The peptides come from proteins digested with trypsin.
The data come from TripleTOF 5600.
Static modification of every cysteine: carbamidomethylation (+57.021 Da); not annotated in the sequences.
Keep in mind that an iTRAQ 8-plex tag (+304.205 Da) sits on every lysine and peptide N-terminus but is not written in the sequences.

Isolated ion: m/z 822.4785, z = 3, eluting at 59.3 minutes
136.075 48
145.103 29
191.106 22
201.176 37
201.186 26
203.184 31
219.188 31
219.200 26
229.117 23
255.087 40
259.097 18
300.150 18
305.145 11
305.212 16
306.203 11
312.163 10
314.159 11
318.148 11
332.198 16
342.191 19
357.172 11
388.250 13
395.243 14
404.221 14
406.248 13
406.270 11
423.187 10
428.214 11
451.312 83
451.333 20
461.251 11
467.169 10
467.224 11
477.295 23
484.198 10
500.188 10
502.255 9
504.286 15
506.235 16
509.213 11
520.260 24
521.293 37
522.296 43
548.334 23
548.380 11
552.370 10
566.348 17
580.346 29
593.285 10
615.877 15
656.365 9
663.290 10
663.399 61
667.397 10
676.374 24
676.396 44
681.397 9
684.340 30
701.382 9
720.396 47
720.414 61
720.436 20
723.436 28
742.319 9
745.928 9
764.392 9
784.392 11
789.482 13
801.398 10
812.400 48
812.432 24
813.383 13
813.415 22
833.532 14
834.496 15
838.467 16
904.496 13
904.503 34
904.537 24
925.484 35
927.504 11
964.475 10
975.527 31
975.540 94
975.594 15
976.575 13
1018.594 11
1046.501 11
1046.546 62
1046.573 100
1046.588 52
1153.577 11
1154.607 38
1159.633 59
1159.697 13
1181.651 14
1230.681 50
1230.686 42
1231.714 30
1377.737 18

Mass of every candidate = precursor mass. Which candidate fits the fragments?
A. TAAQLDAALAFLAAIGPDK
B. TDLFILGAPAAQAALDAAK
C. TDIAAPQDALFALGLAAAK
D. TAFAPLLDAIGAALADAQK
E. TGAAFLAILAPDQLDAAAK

Pick A, TAAQLDAALAFLAAIGPDK.

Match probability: 0.99
Fragment annotation:
451.312,y1
566.348,y2
663.399,y3
332.198,y3 2+
720.414,y4
904.537,y6
975.594,y7
477.295,b2
548.334,b3
676.396,b4
789.482,b5
904.503,b6
975.540,b7
1046.573,b8
1230.686,b10
428.214,internal AQLD
305.212,cleaved tag